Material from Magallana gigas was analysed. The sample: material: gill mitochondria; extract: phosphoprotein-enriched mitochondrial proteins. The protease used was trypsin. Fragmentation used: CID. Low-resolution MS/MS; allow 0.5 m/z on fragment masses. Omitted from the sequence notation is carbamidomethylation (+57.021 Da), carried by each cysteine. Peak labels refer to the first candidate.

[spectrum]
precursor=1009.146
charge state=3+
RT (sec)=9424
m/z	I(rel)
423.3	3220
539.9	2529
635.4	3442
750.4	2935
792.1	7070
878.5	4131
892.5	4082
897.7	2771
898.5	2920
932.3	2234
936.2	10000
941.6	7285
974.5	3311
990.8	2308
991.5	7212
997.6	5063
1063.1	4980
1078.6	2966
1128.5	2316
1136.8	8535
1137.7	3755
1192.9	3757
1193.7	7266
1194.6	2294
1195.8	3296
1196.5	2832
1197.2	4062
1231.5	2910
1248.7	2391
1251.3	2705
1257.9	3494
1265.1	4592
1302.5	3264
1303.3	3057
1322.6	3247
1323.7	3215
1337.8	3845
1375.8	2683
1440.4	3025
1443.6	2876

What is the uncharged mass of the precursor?
Computed: 3024.416 Da. Method: (m/z − 1.00728) × 3.

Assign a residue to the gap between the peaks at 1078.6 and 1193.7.
The gap is 115.1, which matches aspartate (D), residue mass 115.0.

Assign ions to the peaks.
423.3 y3, 539.9 y9^2, 635.4 y5, 750.4 y6, 792.1 y13^2, 878.5 y7, 892.5 y22^3, 897.7 y15^2, 936.2 y23^3, 941.6 y16^2, 974.5 b16^2, 991.5 y8, 1063.1 y18^2, 1078.6 y9, 1136.8 y19^2, 1192.9 y20^2, 1193.7 y10, 1194.6 y10 M+1, 1195.8 b20^2, 1231.5 b10, 1248.7 y21-H2O^2, 1257.9 y21^2, 1302.5 b22^2, 1322.6 y11, 1323.7 y11 M+1, 1337.8 y22^2, 1375.8 b23^2, 1440.4 b24^2, 1443.6 b12

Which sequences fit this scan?
GYMCELFDKSPDLFEDSLKDLVFEK
Assignment confidence: 0.99

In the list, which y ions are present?
y3, y5, y6, y7, y8, y9, y10, y11, y13, y15, y16, y18, y19, y20, y21, y22 and y23.

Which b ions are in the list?
b10, b12, b16, b20, b22, b23 and b24.

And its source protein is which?
Saccharopine dehydrogenase (NAD(+), L-glutamate-forming) (A0A8W8LL21), residues 810 to 834; the same sequence is also encoded elsewhere (other genes: 1).

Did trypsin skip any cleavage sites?
missed=2; after K9 and K19.